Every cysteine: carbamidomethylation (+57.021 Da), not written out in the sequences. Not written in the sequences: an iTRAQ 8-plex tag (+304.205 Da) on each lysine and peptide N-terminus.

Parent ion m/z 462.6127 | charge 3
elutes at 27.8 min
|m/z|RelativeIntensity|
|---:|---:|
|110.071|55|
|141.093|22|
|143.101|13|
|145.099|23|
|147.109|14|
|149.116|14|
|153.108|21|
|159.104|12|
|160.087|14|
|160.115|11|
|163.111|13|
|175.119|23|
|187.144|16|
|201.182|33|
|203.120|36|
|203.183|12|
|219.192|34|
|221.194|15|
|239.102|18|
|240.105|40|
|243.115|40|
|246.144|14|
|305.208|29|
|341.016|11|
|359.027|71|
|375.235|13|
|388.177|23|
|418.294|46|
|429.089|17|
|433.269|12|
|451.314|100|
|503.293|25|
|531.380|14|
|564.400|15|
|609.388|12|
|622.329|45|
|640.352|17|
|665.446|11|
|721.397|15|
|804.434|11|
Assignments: y(1) +R = 175.119; y(3) +SI = 375.235; y(4) +Q = 503.293; y(5) +H = 640.352; b(1) +L = 418.294; b(2) +L = 531.380; imm H = 110.071
Putative peptide: LLSQHQSIR (90%)
PTMs: only the fixed ones
Molecular formula: C53[13C]7H104N19[15N]O17
Calculated monoisotopic mass: 1384.8094 Da
Precursor error: +5.0 ppm
Intensity explained: 20%
Cleavages seen: 6 of 8
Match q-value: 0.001
Organism: Penaeus vannamei
Measured neutral mass: 1384.816 Da
Residues whose order the peaks leave open: S3-Q4, S7-I8

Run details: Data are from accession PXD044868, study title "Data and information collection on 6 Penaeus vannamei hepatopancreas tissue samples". Taxonomy: Penaeus vannamei. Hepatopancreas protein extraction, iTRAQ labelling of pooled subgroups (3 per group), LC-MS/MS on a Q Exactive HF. Sample details: material: hepatopancreas; treatment: white spot syndrome virus infection; time: 12 h post infection. Protease used: trypsin. Spectra were acquired on Q Exactive HF.